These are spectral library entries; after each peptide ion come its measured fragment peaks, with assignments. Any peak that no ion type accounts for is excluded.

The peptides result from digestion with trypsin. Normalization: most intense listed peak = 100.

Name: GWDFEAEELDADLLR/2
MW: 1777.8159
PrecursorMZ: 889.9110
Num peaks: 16
120.081 54 imm(F)
159.092 19 imm(W)
216.117 24 a2
244.107 23 b2
348.155 13 int FEA
359.138 38 b3
392.145 6 int DFE
401.286 16 y3
587.352 22 y5
815.471 29 y7
944.499 44 y8
1073.547 65 y9
1144.589 100 y10
1273.634 40 y11
1420.704 25 y12
1535.723 19 y13
P(correct): 0.99